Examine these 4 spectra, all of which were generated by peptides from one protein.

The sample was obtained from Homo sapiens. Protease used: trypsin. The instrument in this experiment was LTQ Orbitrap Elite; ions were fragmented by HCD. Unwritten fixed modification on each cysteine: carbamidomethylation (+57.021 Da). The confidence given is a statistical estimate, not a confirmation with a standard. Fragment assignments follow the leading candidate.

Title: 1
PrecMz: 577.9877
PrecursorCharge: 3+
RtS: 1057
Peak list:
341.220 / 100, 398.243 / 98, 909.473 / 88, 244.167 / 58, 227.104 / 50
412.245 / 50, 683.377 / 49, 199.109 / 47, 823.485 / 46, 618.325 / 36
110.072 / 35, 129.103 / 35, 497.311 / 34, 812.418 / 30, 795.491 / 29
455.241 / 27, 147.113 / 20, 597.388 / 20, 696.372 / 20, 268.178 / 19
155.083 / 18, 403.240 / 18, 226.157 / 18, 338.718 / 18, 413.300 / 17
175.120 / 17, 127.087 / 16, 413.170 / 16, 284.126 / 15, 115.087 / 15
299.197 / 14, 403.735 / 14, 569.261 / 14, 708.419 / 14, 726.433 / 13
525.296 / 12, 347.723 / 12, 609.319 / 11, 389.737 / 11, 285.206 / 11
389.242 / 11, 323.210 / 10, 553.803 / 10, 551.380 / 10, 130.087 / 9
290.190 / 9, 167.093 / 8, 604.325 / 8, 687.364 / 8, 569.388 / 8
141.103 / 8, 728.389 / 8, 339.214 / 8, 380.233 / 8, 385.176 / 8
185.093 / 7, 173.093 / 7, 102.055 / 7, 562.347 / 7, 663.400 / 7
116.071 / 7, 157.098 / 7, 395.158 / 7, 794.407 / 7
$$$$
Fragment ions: 147.113 y1 +K, 244.167 y2 +P, 341.220 y3 +P, 398.243 y4 +G, 497.311 y5 +V, 683.377 y7 +GE, 812.418 y8 +E, 909.473 y9 +P, 455.241 y9^2, 285.206 b2 +KR, 413.300 b3 +K, 597.388 b5 +PS, 299.197 b5^2, 347.723 b6^2 +P, 823.485 b7 +E, 412.245 b7^2, 525.296 b9^2 +PE, 553.803 b10^2 +G, 618.325 b11^2 +E, 696.372 b13^2 +VG, 129.103 y1-H2O, 130.087 y1-NH3, 226.157 y2-H2O, 323.210 y3-H2O, 380.233 y4-H2O, 794.407 y8-H2O, 268.178 b2-NH3, 290.190 b5-H2O^2, 338.718 b6-H2O^2, 403.240 b7-H2O^2, 403.735 b7-NH3^2, 687.364 b13-H2O^2, 569.388 a5, 795.491 a7, 127.087 int(GP-CO), 155.083 int(GP), 157.098 int(VG), 185.093 int(PS), 199.109 int(PE-CO), 227.104 int(PE), 284.126 int(PEG), 413.170 int(EPEG), 569.261 int(PEGEVG), 102.055 imm E
Proposed peptides:
1. KRKPSPEPEGEVGPPK (99%)

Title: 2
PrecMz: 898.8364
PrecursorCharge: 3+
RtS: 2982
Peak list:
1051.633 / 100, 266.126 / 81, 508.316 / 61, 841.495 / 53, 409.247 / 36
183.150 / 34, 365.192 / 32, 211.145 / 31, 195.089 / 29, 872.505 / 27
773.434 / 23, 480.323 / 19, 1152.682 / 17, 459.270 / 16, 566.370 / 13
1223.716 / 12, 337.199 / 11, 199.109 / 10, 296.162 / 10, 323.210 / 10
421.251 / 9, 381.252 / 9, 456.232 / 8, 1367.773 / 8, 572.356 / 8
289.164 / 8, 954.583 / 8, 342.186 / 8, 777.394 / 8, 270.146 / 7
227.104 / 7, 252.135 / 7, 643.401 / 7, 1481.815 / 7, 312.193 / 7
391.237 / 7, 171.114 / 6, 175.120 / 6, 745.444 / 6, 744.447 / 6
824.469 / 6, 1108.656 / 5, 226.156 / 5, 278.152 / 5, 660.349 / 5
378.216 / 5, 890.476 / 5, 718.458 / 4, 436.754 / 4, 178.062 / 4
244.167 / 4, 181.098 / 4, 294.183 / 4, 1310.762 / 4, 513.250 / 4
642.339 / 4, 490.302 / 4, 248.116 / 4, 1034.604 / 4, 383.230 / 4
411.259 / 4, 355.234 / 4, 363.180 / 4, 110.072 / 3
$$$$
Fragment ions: 175.120 y1 +R, 289.164 y3 +GG, 459.270 y5 +GL, 572.356 y6 +L, 744.447 y8 +TA, 841.495 y9 +P, 421.251 y9^2, 954.583 y10 +L, 1051.633 y11 +P, 1152.682 y12 +T, 1223.716 y13 +A, 1310.762 y14 +S, 1367.773 y15 +G, 1481.815 y16 +N, 195.089 b2 +GH, 266.126 b3 +A, 365.192 b4 +V, 660.349 b7 +PPT, 773.434 b8 +L, 872.505 b9 +V, 436.754 b9^2, 824.469 y9-NH3, 1034.604 y11-NH3, 248.116 b3-H2O, 642.339 b7-H2O, 378.216 b8-H2O^2, 337.199 a4, 745.444 a8, 171.114 int(AV), 181.098 int(PT-H2O), 183.150 int(PL-CO), 199.109 int(PT), 211.145 int(PL), 252.135 int(ATP-H2O), 270.146 int(ATP), 278.152 int(PPT-H2O), 294.183 int(VPP), 296.162 int(PPT), 312.193 int(PTL), 342.186 int(PLM), 355.234 int(ALGL), 383.230 int(ATPL), 409.247 int(PPTL), 456.232 int(PLMN), 508.316 int(PPTLV), 513.250 int(PLMNG), 110.072 imm H
Proposed peptides:
1. GHAVPPTLVPLMNGSATPLPTALGLGGR (99%)

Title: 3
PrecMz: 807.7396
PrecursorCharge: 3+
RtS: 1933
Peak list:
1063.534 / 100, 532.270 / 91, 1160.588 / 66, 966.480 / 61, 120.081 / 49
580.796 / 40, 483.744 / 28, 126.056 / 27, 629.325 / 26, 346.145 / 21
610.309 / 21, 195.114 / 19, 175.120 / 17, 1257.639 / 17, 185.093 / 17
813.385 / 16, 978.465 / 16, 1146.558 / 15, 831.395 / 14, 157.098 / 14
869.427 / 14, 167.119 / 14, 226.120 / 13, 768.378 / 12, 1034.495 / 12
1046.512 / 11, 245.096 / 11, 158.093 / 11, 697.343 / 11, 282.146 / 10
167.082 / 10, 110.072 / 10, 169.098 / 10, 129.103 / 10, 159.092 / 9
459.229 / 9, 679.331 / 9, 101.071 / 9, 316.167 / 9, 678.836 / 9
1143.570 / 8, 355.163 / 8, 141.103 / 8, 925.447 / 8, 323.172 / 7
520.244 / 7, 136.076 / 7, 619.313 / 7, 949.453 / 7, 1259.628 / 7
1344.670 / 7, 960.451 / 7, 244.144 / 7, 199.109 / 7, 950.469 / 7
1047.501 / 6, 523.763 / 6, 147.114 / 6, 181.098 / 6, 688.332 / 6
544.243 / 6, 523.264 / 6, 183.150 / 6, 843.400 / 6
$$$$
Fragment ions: 175.120 y1 +R, 610.309 y5, 697.343 y6 +S, 768.378 y7 +A, 869.427 y8 +T, 966.480 y9 +P, 483.744 y9^2, 1063.534 y10 +P, 532.270 y10^2, 1160.588 y11 +P, 580.796 y11^2, 1257.639 y12 +P, 629.325 y12^2, 1344.670 y13 +S, 459.229 b4, 831.395 b8, 978.465 b9 +F, 158.093 y1-NH3, 679.331 y6-H2O, 949.453 y9-NH3, 1046.512 y10-NH3, 523.264 y10-H2O^2, 1143.570 y11-NH3, 813.385 b8-H2O, 960.451 b9-H2O, 1146.558 b11-H2O, 183.150 a2, 950.469 a9, 157.098 int(SP-CO), 167.082 int(SP-H2O), 167.119 int(PP-CO), 181.098 int(TP-H2O), 185.093 int(SP), 195.114 int(PP), 199.109 int(TP), 245.096 int(PM(ox)), 282.146 int(SPP), 346.145 int(PM(ox)T), 520.244 int(PTSSF), 544.243 int(PM(ox)TPT), 619.313 int(PTSSFV), 110.072 imm H, 120.081 imm F, 523.763 y10-H2O^2 iso1
Proposed peptides:
1. IPM(ox)TPTSSFVSPPPPTASPHSNR (99%)

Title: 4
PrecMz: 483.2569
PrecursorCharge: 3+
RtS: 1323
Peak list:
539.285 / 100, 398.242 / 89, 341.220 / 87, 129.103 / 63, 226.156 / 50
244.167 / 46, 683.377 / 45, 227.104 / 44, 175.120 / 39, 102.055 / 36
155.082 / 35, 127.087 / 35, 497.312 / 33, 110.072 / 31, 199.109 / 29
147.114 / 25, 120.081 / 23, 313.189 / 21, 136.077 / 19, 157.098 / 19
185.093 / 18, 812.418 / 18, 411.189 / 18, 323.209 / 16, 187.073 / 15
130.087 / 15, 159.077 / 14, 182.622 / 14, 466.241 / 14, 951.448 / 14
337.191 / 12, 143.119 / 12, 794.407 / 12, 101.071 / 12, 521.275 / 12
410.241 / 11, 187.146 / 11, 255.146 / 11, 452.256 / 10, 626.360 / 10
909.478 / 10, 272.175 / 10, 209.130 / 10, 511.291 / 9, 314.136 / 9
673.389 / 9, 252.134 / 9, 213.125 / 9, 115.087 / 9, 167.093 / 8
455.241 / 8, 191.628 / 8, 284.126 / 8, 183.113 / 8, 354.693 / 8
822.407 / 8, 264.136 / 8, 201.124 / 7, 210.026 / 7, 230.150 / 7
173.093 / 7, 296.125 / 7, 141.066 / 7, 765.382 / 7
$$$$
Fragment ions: 147.114 y1 +K, 244.167 y2 +P, 341.220 y3 +P, 398.242 y4 +G, 497.312 y5 +V, 626.360 y6 +E, 683.377 y7 +G, 812.418 y8 +E, 909.478 y9 +P, 455.241 y9^2, 226.156 b2 +KP, 313.189 b3 +S, 157.098 b3^2, 410.241 b4 +P, 539.285 b5 +E, 765.382 b7 +PE, 822.407 b8 +G, 951.448 b9 +E, 129.103 y1-H2O, 130.087 y1-NH3, 323.209 y3-H2O, 794.407 y8-H2O, 209.130 b2-NH3, 521.275 b5-H2O, 511.291 a5, 127.087 int(GP-CO), 155.082 int(GP), 159.077 int(EG-CO), 185.093 int(PS), 187.073 int(EG), 199.109 int(PE-CO), 227.104 int(PE), 252.134 int(GPP), 284.126 int(PEG), 296.125 int(SPE-H2O), 314.136 int(SPE), 411.189 int(PSPE), 102.055 imm E
Proposed peptides:
1. KPSPEPEGEVGPPK (99%)

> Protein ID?
Interferon regulatory factor 2-binding protein 2 (IRF2BP2, Q7Z5L9).

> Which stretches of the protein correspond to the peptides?
GHAVPPTLVPLMNGSATPLPTALGLGGR (181-208), KRKPSPEPEGEVGPPK (356-371), KPSPEPEGEVGPPK (358-371), IPMTPTSSFVSPPPPTASPHSNR (389-411).

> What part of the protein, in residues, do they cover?
Sequence coverage is 11% (67 of 587 residues).